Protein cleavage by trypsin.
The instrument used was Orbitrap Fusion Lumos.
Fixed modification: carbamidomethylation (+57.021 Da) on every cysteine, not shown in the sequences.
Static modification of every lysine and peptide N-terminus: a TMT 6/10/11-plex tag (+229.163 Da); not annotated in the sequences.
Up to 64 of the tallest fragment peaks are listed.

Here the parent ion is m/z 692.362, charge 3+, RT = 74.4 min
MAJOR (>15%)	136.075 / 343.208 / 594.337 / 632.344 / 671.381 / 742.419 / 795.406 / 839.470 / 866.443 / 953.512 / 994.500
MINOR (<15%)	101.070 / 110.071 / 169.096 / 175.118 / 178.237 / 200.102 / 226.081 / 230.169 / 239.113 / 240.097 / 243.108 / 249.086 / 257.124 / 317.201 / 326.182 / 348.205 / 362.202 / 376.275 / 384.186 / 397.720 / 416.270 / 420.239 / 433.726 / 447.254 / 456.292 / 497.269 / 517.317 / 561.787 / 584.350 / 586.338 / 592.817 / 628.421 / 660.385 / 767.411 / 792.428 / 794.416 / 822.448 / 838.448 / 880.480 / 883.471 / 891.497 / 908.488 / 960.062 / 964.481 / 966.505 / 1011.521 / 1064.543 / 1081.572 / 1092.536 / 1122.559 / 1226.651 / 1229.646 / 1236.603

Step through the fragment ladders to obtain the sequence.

Charge 3+ and m/z 692.362 put the neutral mass of the precursor at 2074.064 Da.

y fragments, read from the C-terminus, starting with one water and one proton (19.018):
y1 175.118: +156.100 = R
y3 343.208: +168.090 = perhaps A + P (order unknown)
y4 456.292: +113.084 = L/I
y5 584.350: +128.058 = Q
y6 671.381: +87.031 = S
y7 742.419: +71.038 = A
y8 839.470: +97.051 = P
y9 953.512: +114.042 = N
y10 1081.572: +128.060 = Q
Delta mass, final y ion to intact peptide (MH+): 993.50 = unidentified residues

b series read N-terminus first; origin at a proton (1.007):
b1 317.201: +316.194 = S with the terminal +229.16
b2 416.270: +99.069 = V
b3 517.317: +101.047 = T
b4 632.344: +115.027 = D
b5 795.406: +163.062 = Y
b6 866.443: +71.037 = A
b7 994.500: +128.057 = Q
b8 1122.559: +128.059 = Q
b9 1236.603: +114.044 = N

The steps fix SVTDYAQQNPASQL[gap 168.090]R, where a mass stands for residues that they leave open. L = Leu or Ile.

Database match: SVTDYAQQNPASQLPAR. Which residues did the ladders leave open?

PA accounts for the 168.090 gap (calc. 168.090).
Total: 2074.065 Da calculated, 2074.064 Da from the precursor.

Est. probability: 0.99
Identified fragments: y1 175.118 | y3 343.208 | y4 456.292 | y5 584.350 | y6 671.381 | y7 742.419 | y8 839.470 | y8²⁺ 420.239 | y9 953.512 | y10 1081.572 | b1 317.201 | b2 416.270 | b3 517.317 | b4 632.344 | b5 795.406 | b6 866.443 | b7 994.500 | b8 1122.559 | b9 1236.603 | y3-NH3 326.182 | y8-NH3 822.448 | y10-NH3 1064.543 | a5 767.411 | a6 838.448 | a7 966.505 | int(PA) 169.096 | int(AQ) 200.102 | int(QN) 243.108 | int(QQ) 257.124 | int(PASQ) 384.186 | int(PASQL) 497.269 | imm Q 101.070 | imm Y 136.075 | whole tag 230.169